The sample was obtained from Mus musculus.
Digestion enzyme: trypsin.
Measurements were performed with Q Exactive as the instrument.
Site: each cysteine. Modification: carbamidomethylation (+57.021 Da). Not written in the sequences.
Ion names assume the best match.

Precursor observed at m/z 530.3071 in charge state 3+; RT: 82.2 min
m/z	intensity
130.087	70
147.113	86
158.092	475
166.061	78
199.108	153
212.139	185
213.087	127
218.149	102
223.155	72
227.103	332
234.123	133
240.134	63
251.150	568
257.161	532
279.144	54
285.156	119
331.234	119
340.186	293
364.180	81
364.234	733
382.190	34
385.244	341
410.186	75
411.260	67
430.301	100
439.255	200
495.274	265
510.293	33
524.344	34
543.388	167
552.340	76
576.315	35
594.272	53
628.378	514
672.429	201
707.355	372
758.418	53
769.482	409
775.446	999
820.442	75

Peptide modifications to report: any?
Negative.

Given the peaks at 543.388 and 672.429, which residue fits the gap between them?
The gap equals 129.041 and corresponds to glutamate (E), which has a residue mass of 129.043.

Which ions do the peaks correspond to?
* 147.11 = y1
* 218.15 = y2
* 331.23 = y3
* 430.30 = y4
* 543.39 = y5
* 672.43 = y6
* 769.48 = y7
* 385.24 = y7(2+)
* 251.15 = b2
* 364.23 = b3
* 495.27 = b4
* 707.36 = b6
* 820.44 = b7
* 130.09 = y1-NH3
* 223.16 = a2
* 199.11 = int(PE-CO)
* 213.09 = int(PD)
* 227.10 = int(PE)
* 340.19 = int(IPE)
* 382.19 = int(HIM)
* 439.26 = int(PEIV)
* 552.34 = int(PEIVL)

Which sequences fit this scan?
1) IHIMPDIPEIVLAK: 99%